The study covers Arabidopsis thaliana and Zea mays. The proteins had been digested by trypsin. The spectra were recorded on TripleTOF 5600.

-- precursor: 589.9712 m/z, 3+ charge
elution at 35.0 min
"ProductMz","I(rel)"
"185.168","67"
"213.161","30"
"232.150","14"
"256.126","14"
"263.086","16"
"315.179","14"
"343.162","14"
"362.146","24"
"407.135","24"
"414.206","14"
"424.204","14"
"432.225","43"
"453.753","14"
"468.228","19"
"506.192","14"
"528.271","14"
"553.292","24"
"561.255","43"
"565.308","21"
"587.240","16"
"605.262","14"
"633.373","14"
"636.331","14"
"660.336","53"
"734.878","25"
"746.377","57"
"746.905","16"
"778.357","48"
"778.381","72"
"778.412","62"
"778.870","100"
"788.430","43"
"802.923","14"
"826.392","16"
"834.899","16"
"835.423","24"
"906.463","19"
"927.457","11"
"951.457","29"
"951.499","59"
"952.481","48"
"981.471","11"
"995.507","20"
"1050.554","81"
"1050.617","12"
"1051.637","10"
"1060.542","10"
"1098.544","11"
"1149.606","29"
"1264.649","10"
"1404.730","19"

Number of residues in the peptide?
It contains 16 residues.

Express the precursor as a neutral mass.
Computed: 1766.892 Da. Method: (m/z − 1.00728) × 3.

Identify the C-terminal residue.
Arginine, i.e. R.

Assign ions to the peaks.
y2 +GR	232.150
y4 +AE	432.225
y5 +E	561.255
y6 +V	660.336
y7 +K	788.430
y8 +Y	951.499
y9 +V	1050.554
y10 +V	1149.606
y11 +D	1264.649
y13(2+) +GM(+15.99)	734.878
y14(2+) +S	778.381
y15(2+) +L	834.899
b2 +VL	213.161
y3-H2O	343.162
y4-H2O	414.206
y13-CH4SO	1404.730
y14-CH4SO(2+)	746.377
y15-CH4SO(2+)	802.923
y15-NH3(2+)	826.392
a2	185.168
internal M(+15.99)DV	362.146
y14(2+) M+1	778.870

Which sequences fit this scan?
{"VLSGM(+15.99)DVVYKVEAEGR": "confident"}

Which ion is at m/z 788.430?
m/z 788.430 is y7: the last 7 residues (KVEAEGR), charge 1+.

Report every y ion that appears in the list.
y2, y4, y5, y6, y7, y8, y9, y10, y11, y13, y14 and y15.